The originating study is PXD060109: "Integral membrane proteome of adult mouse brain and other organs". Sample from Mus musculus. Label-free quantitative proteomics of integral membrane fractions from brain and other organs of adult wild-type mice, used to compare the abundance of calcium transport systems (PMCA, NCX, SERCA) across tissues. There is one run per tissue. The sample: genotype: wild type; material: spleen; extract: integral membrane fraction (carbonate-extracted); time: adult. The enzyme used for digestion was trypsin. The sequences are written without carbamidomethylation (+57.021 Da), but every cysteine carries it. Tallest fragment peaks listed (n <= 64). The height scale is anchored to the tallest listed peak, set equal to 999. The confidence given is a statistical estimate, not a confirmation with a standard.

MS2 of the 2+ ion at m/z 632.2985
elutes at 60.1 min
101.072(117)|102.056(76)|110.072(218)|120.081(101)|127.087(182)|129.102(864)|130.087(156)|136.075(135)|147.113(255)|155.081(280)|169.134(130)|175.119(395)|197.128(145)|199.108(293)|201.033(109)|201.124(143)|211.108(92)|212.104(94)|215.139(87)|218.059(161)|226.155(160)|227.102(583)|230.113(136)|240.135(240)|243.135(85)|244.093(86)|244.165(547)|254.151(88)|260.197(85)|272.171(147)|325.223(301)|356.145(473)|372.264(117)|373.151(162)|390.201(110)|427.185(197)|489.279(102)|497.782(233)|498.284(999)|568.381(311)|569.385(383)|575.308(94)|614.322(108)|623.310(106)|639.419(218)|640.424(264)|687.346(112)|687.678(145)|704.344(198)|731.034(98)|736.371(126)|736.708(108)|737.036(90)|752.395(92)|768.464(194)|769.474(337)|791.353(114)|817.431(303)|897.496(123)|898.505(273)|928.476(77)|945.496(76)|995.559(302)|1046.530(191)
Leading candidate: GCTQLEDEALK, 90%
Mods: only the fixed ones | Elemental formula: C51H86N14O21S | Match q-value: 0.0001 | Order not shown by the fragments: G1-C2, D7-A9
Explained peaks: 101.072: Imm-Q; 102.056: Imm-E; 129.102: y1-H2O; 130.087: y1-NH3; 147.113: y1; 218.059: b2; 260.197: y2; 575.308: y5; 704.344: y6; 817.431: y7; 928.476: y8-NH3; 945.496: y8; 1046.530: y9